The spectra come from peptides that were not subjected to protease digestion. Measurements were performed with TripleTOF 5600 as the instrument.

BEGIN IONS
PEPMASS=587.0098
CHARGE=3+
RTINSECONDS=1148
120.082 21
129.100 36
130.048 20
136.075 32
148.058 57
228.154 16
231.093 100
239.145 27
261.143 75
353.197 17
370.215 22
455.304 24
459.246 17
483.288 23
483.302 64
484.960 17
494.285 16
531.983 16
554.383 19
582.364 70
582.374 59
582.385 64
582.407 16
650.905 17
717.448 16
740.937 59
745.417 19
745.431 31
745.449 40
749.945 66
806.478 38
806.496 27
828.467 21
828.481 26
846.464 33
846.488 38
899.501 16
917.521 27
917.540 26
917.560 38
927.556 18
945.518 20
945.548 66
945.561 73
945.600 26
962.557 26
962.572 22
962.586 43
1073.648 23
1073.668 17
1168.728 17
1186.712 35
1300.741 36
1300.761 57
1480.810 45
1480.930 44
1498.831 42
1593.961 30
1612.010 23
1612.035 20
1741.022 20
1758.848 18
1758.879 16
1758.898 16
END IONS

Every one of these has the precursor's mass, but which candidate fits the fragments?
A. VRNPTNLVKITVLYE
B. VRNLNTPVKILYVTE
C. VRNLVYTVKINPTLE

Answer: C
Totals of matched b and y ions: 4 for A, 5 for B and 17 for C.

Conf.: confident, 99%
Marked peaks: 148.06 = y1, 261.14 = y2, 459.25 = y4, 370.22 = b3, 483.30 = b4, 582.37 = b5, 745.43 = b6, 846.49 = b7, 945.55 = b8, 1073.65 = b9, 1186.71 = b10, 1300.76 = b11, 650.91 = b11^2, 1498.83 = b13, 749.95 = b13^2, 1612.01 = b14, 806.48 = b14^2, 130.05 = y1-H2O, 239.15 = b2-NH3, 120.08 = b2-NH3^2, 353.20 = b3-NH3, 828.47 = b7-H2O, 927.56 = b8-H2O, 1168.73 = b10-H2O, 1480.81 = b13-H2O, 740.94 = b13-H2O^2, 1593.96 = b14-H2O, 455.30 = a4, 554.38 = a5, 717.45 = a6, 917.56 = a8, 136.08 = imm(Y)